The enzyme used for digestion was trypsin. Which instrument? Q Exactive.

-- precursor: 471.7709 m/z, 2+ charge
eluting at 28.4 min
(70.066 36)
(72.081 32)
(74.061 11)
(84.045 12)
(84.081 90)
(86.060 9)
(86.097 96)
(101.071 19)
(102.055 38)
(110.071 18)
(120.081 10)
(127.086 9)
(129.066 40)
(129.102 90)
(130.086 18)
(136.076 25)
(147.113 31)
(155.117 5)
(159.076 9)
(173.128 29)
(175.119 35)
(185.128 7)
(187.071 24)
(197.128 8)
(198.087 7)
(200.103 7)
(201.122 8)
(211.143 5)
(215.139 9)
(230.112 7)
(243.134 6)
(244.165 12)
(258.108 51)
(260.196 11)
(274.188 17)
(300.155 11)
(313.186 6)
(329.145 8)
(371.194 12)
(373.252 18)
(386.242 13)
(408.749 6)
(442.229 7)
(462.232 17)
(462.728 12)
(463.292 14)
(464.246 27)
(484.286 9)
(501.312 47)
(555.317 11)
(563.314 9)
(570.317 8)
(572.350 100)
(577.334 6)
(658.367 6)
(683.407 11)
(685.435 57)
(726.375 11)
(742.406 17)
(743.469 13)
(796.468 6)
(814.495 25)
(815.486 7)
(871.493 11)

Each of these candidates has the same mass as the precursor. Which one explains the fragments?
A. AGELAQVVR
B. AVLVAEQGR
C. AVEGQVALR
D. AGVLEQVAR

A

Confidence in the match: secure
Assignments:
mz,ion
72.081,imm(V)
84.045,imm(E-H2O)
86.097,imm(L/I)
101.071,a2
102.055,imm(E)
129.066,b2
159.076,internal GE-CO
175.119,y1
185.128,internal LA
187.071,internal GE
200.103,internal AQ
215.139,internal EL-CO
230.112,a3
243.134,internal EL
258.108,b3
274.188,y2
300.155,internal GEL
313.186,internal LAQ
371.194,b4
373.252,y3
442.229,b5
484.286,y4-NH3
501.312,y4
555.317,y5-NH3
572.350,y5
685.435,y6
796.468,y7-H2O
871.493,y8